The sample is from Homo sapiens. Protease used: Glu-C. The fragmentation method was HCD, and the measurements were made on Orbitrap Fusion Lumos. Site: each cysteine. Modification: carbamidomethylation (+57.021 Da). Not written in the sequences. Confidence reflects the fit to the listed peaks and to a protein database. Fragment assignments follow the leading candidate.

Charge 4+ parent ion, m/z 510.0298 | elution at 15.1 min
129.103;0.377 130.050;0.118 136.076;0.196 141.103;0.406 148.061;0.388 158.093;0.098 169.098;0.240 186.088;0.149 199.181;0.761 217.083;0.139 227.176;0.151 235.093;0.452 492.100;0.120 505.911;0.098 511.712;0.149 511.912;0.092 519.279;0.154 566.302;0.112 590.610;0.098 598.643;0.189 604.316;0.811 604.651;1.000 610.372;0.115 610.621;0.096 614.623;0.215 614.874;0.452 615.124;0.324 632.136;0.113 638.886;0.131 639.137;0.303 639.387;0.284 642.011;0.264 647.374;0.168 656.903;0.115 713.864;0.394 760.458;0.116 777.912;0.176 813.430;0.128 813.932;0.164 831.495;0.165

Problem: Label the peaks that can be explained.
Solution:
mz,ion
148.061,y1
519.279,y4
647.374,y5
760.458,y6
831.495,y7
713.864,y13(2+)
777.912,y14(2+)
813.430,y15(2+)
566.302,y16(3+)
604.316,y17(3+)
642.011,y18(3+)
227.176,b2
130.050,y1-H2O
199.181,a2
158.093,internal-NA-CO
186.088,internal-NA
136.076,imm(Y)
604.651,y17(3+) iso1
813.932,y15(2+) iso1

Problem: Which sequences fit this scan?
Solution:
- LINAAKGSSNSYAIKKKDE (almost certain)

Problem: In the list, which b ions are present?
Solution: b2.